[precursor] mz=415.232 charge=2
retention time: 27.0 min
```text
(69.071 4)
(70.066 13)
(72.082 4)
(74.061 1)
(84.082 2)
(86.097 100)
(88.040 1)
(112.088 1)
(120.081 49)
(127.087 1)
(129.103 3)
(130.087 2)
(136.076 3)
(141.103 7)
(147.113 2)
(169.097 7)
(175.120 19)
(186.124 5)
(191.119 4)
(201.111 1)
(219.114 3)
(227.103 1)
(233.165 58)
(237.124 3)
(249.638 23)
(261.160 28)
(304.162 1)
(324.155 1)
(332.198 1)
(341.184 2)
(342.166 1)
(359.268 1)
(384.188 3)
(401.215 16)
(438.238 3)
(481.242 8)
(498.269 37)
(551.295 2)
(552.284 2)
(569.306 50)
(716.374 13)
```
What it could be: {"IFAPPER": "99%"}
Share of listed intensity explained: 92%; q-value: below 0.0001; Protein: Actin-like protein (FUG_LOCUS318386, A0A4E9DK43); Residues: 346-352; Organism: Gibberella zeae; Neutral mass: 828.449 Da
Peaks accounted for: 175.12 (y1), 304.16 (y2), 401.22 (y3), 498.27 (y4), 249.64 (y4++), 569.31 (y5), 716.37 (y6), 261.16 (b2), 332.20 (b3), 384.19 (y3-NH3), 481.24 (y4-NH3), 551.30 (y5-H2O), 552.28 (y5-NH3), 233.17 (a2), 141.10 (internal AP-CO), 169.10 (internal AP), 191.12 (internal FA-CO), 219.11 (internal FA), 227.10 (internal PE), 324.16 (internal PPE), 70.07 (imm. P), 86.10 (imm. L/I), 112.09 (imm. R-NH3), 120.08 (imm. F)

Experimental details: The biological source of the sample is Fusarium graminearum. The sample: extract: stress granule-enriched fraction. The digest was prepared with trypsin. The peptides were measured on Q Exactive.